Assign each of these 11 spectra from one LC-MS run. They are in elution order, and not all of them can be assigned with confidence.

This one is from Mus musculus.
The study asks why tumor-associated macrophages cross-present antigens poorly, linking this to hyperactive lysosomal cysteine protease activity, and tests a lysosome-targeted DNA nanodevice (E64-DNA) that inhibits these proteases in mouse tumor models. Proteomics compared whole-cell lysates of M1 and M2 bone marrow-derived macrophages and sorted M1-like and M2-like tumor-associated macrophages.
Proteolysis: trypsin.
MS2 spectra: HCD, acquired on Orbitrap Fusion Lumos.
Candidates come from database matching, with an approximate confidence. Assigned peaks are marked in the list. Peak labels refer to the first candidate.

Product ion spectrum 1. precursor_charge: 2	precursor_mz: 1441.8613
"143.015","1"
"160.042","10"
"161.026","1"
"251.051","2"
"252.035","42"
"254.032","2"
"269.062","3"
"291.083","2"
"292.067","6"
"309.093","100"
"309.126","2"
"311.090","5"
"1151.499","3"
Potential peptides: no peptide assigned

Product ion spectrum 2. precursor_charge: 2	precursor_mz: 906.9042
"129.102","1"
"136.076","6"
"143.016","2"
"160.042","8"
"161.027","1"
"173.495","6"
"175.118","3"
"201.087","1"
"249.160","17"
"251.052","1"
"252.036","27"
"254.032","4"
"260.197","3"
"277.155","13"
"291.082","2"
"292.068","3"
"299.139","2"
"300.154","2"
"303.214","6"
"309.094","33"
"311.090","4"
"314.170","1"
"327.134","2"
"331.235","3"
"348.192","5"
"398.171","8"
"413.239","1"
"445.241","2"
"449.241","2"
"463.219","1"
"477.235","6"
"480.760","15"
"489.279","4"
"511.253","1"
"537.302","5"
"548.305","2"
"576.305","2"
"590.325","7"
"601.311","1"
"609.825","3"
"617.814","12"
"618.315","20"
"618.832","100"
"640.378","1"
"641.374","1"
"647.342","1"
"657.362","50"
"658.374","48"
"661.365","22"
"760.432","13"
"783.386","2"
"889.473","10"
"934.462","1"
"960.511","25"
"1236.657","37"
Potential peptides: unassigned

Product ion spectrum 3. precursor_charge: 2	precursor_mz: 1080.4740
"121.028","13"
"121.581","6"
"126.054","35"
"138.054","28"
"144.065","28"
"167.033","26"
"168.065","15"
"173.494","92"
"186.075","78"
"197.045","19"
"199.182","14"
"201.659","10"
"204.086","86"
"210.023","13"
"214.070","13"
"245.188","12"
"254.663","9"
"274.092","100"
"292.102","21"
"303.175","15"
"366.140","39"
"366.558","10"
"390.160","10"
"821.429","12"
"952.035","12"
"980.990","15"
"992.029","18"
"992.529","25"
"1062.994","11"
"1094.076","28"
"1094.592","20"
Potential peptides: no reliable match

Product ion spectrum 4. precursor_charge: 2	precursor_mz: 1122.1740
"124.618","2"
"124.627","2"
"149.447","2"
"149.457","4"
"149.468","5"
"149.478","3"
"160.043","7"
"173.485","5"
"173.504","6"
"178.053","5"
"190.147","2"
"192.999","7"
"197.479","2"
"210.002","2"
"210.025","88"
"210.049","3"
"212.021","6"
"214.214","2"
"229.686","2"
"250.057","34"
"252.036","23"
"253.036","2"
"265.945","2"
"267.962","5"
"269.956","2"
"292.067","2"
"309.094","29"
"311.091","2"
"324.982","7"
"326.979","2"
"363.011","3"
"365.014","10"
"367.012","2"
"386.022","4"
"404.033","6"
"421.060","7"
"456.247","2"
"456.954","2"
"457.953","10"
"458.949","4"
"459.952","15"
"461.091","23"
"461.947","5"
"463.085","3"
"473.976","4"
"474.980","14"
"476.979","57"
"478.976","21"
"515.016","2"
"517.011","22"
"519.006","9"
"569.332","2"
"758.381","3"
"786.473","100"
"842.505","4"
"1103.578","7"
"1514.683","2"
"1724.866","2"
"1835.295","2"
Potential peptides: none found

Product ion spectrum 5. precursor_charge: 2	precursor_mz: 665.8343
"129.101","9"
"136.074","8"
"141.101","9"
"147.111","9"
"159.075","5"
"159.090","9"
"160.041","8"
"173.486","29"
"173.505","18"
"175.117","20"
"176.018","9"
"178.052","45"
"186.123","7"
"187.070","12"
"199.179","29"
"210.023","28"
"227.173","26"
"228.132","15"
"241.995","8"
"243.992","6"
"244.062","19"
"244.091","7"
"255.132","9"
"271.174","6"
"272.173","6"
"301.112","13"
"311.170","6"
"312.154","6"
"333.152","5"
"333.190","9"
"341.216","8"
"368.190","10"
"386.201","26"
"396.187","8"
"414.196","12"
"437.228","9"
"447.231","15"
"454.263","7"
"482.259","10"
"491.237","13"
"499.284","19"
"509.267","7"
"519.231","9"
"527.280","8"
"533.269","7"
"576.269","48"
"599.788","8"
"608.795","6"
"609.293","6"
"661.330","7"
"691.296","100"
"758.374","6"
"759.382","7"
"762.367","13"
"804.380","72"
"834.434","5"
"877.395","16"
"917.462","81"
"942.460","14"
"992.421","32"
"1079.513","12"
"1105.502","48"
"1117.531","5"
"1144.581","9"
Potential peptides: unassigned

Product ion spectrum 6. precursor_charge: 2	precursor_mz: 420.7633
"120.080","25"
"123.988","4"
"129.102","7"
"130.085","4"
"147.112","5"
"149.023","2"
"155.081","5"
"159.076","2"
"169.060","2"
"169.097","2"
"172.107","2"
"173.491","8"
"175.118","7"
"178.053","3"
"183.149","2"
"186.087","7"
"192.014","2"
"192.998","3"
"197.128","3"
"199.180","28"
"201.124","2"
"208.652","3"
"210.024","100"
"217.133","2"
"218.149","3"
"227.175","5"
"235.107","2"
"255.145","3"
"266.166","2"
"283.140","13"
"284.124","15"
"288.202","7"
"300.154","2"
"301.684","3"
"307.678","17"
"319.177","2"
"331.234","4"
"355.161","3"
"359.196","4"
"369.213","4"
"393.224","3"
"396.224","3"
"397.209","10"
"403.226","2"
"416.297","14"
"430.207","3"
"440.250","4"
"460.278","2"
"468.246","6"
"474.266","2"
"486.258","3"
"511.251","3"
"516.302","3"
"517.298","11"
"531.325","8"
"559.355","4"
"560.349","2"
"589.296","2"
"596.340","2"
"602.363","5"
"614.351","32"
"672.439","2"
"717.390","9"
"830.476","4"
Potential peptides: no confident match

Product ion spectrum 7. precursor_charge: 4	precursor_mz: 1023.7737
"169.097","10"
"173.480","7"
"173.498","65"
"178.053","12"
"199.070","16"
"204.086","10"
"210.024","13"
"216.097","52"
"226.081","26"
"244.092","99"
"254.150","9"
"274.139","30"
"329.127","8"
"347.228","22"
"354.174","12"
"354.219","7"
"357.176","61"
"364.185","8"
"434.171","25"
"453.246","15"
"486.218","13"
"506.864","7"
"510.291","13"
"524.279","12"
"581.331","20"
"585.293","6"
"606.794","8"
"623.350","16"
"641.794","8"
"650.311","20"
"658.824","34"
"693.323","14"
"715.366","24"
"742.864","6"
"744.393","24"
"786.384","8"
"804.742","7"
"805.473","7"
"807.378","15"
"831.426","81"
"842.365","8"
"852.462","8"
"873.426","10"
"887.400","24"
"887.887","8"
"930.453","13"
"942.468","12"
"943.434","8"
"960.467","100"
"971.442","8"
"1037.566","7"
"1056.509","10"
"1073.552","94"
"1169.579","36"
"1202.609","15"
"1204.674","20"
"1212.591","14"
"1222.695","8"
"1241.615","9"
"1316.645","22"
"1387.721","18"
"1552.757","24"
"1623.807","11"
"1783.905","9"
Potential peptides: no confident match

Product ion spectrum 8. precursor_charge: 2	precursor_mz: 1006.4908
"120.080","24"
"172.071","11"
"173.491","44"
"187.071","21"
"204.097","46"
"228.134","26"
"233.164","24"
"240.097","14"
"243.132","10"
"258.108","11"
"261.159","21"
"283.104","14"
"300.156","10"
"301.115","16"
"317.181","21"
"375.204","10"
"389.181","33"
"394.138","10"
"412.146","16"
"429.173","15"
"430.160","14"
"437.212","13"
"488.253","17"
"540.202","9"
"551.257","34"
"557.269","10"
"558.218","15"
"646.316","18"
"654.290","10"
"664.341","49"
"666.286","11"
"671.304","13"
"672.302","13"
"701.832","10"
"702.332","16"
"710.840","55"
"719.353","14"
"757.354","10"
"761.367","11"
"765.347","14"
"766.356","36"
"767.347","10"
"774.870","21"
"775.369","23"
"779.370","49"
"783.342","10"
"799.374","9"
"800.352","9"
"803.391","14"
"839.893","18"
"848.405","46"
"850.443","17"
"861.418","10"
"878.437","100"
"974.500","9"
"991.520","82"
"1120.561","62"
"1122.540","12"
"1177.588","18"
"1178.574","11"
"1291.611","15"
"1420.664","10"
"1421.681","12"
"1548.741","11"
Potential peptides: no peptide assigned

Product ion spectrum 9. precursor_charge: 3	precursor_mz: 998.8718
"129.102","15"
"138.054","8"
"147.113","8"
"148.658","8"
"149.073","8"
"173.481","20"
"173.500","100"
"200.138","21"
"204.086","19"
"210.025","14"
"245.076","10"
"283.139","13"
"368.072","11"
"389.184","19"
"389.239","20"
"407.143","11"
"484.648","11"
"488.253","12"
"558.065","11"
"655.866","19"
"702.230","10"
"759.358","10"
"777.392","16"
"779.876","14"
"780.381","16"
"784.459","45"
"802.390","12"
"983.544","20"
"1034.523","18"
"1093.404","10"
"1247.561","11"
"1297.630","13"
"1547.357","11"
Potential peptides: none found

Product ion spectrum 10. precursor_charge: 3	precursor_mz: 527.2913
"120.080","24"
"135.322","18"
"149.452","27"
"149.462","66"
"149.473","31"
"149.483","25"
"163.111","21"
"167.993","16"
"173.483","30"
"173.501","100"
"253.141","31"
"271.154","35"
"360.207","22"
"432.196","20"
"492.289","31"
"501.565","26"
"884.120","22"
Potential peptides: not identified

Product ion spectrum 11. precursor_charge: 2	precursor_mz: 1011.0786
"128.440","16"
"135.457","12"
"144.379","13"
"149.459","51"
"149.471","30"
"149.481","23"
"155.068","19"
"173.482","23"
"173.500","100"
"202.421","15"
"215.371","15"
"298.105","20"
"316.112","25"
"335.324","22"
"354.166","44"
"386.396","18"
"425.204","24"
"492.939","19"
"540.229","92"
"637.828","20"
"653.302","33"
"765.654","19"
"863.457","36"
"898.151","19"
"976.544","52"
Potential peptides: no confident match